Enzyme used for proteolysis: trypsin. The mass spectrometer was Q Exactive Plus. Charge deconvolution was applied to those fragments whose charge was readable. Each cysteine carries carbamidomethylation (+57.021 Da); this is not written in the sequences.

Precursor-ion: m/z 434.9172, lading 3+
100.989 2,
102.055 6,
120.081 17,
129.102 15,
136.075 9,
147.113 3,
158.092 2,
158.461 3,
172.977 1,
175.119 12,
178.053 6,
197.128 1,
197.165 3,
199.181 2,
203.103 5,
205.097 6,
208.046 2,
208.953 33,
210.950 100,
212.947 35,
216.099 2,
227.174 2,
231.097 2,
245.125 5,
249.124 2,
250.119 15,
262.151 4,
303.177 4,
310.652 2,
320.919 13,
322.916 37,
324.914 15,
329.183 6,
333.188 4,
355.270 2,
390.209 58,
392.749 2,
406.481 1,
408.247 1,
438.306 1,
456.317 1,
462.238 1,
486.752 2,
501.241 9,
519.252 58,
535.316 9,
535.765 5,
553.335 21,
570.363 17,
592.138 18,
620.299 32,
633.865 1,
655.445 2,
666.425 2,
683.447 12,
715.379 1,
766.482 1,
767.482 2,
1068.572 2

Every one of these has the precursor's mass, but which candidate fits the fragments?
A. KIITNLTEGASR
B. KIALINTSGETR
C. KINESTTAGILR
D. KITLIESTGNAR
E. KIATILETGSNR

A = KIITNLTEGASR. Compare the matched b and y ions: 12 for A, 2 for B, 1 for C, 2 for D and 1 for E.

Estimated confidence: high
Explained peaks:
mz,ion
175.119,y1
262.151,y2
333.188,y3
390.209,y4
519.252,y5
620.299,y6
310.652,y6²⁺
355.270,b3
456.317,b4
570.363,b5
683.447,b6
392.749,b7²⁺
158.092,y1-NH3
245.125,y2-NH3
501.241,y5-H2O
715.379,y7-H2O
438.306,b4-H2O
553.335,b5-NH3
766.482,b7-H2O
655.445,a6
216.099,internal GAS
329.183,internal ITN
102.055,imm E